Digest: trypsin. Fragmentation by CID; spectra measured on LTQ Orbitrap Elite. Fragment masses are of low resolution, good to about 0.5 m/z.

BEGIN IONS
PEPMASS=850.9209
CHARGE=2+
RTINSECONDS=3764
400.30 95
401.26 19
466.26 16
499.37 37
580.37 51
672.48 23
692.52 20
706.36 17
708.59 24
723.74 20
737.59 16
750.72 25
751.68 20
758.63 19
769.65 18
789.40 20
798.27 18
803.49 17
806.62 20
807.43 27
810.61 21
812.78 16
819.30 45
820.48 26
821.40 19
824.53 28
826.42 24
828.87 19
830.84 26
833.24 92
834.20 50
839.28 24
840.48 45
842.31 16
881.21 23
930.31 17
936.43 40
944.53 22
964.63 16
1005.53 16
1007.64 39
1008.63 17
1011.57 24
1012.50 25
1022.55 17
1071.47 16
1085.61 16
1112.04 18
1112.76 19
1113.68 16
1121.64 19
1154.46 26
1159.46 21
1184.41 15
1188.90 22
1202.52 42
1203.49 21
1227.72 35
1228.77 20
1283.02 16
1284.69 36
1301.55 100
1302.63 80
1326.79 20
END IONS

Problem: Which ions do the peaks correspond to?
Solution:
400.30	y4
499.37	y5
840.48	y8
1011.57	y10
1112.76	y11
1227.72	y12
1326.79	y13
1071.47	b11
1202.52	b12
1301.55	b13
1184.41	b12-18
401.26	y4 13C
1113.68	y11 13C
1203.49	b12 13C
1228.77	y12 13C
1302.63	b13 13C

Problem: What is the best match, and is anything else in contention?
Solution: GMDAVDTGNPLMVPVGK
ID confidence: near certain, 99%

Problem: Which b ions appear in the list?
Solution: b11, b12 and b13.

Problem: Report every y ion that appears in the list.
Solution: y4, y5, y8, y10, y11, y12 and y13.